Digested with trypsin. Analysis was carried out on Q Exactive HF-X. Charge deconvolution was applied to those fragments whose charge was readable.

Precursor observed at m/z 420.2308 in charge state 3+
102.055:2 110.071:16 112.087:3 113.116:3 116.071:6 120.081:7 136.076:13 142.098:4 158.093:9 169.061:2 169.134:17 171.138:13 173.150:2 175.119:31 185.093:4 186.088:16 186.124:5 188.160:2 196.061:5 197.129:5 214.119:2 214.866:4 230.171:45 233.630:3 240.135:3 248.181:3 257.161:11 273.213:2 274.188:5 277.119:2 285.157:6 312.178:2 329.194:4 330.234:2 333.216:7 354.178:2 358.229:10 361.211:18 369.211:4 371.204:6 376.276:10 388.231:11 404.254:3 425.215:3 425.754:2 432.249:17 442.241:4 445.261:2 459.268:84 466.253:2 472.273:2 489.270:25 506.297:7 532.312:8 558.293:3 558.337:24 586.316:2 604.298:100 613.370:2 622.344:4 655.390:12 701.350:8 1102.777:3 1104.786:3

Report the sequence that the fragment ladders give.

The precursor m/z of 420.2308 at charge 3+ translates to a neutral mass of 1257.671 Da.

For the y series, read from the C-terminus and start from water plus a proton (19.018):
y1 175.119: +156.101 = R
y2 274.188: +99.069 = V
y3 388.231: +114.043 = N
y4 459.268: +71.037 = A
y5 558.337: +99.069 = V
y6 655.390: +97.053 = P
Between the last y ion and the whole peptide (MH+): 603.29 = a gap of unknown composition

From a start of one proton (1.007), the b ions read from the N-terminal end:
b1 361.211: +360.204 = M with the terminal +229.16
b2 432.249: +71.038 = A
b3 489.270: +57.021 = G
b4 604.298: +115.028 = D
b5 701.350: +97.052 = P

Match: (tmt)-MAGDPVANVR, calculated mass 1257.670 Da.

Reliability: high
Identified fragments: [(112.087, "imm. R-NH3"), (158.093, "y(1)-NH3"), (169.134, "internal-PV-CO"), (175.119, "y(1)"), (186.088, "internal-AN"), (186.124, "internal-NV-CO"), (197.129, "internal-PV"), (214.119, "internal-NV"), (230.171, "whole tag"), (257.161, "y(2)-NH3"), (274.188, "y(2)"), (285.157, "internal-VAN"), (333.216, "a(1)"), (361.211, "b(1)"), (371.204, "y(3)-NH3"), (388.231, "y(3)"), (404.254, "a(2)"), (432.249, "b(2)"), (442.241, "y(4)-NH3"), (459.268, "y(4)"), (489.270, "b(3)"), (558.337, "y(5)"), (604.298, "b(4)"), (655.390, "y(6)"), (701.350, "b(5)")]